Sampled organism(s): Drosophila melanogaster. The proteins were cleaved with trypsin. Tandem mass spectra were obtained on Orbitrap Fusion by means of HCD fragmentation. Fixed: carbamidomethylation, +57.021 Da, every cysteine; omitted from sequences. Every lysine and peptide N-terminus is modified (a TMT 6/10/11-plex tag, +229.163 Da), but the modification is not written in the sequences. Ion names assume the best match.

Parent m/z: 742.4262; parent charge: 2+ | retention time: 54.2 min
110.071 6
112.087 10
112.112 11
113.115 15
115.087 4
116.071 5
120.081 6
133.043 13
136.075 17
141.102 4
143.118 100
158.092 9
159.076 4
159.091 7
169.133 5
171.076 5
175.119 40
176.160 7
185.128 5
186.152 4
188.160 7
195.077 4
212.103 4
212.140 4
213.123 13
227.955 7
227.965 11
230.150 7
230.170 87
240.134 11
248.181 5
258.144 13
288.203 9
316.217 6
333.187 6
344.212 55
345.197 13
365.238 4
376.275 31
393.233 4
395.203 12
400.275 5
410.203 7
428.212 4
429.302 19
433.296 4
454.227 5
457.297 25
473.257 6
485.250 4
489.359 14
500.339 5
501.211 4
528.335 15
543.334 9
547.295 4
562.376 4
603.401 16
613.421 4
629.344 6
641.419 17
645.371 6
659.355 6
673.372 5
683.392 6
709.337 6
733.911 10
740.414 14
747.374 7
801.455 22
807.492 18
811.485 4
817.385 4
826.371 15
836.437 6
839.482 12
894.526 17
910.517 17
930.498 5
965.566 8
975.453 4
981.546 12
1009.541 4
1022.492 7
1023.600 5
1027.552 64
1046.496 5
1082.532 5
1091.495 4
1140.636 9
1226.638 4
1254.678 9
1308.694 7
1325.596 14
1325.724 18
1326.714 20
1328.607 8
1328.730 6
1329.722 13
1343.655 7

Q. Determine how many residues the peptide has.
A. Residues: 12.

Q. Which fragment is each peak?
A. 230.170 whole tag | 1027.552 y10 | 344.212 b1 | 175.119 y1 | 457.297 b2 | 801.455 y8 | 429.302 a2 | 910.517 b7 | 740.414 b5 | 839.482 b6 | 112.087 immonium R-NH3 | 733.911 prec-NH3++ | 158.092 y1-NH3 | 1140.636 y11 | 683.392 b4 | 645.371 y6 | 333.187 y3 | 316.217 a1 | 454.227 internal PEGVA | 930.498 y9 | 1023.600 b8 | 1009.541 y10-H2O | 811.485 a6

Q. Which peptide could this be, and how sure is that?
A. NLPEGVALQASR
Match probability: 0.99

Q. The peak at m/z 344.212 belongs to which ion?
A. The peak at m/z 344.212 is b1: the first residue (N), charge 1+.

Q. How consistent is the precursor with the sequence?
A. Theoretical m/z = 742.4251, thus error = +1.4 ppm.

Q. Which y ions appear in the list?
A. y1, y3, y6, y8, y9, y10 and y11.